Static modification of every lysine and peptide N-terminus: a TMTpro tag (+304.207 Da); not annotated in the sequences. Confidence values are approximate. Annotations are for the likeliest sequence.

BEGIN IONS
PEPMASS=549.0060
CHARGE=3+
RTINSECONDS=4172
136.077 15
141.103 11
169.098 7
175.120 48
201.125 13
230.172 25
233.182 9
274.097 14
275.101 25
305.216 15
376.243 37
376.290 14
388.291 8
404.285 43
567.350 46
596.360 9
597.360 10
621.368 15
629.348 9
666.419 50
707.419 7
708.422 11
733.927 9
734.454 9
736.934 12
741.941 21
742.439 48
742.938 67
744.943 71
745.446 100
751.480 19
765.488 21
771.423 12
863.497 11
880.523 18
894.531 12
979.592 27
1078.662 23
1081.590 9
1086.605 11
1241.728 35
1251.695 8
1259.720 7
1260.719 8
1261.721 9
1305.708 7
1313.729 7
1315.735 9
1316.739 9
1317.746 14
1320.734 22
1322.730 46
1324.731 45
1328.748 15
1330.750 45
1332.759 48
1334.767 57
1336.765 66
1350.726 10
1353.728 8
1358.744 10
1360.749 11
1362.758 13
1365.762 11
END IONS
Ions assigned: 175.120 = y1, 751.480 = y4, 376.243 = y4++, 880.523 = y5, 979.592 = y6, 1078.662 = y7, 1241.728 = y8, 621.368 = y8++, 404.285 = b1, 567.350 = b2, 666.419 = b3, 765.488 = b4, 894.531 = b5, 734.454 = y4-NH3, 863.497 = y5-NH3, 376.290 = a1, 136.077 = imm(Y), 305.216 = whole tag
Interpretation: VYVVEGSKR, probability 0.99
Modifications: only the fixed ones
Intensity explained: 31%
Cleavages seen: 6 of 8
Protein's organism: Mus musculus
Observed mass: 1643.996 Da
Stretches of unproven order: G6-K8

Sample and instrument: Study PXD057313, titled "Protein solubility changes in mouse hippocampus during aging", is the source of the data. In terms of species, the sample is from Mus musculus. Hippocampal tissue fractions run on short gels, in-gel trypsin digestion, TMT18-plex labelling, pooled, basic pH RP fractionation, nano C18 90 min gradient LC-MS/MS on Orbitrap Exploris 480, data-dependent HCD. Protease used: trypsin. Peptides were fragmented with HCD and the spectra were recorded on Orbitrap Exploris 480.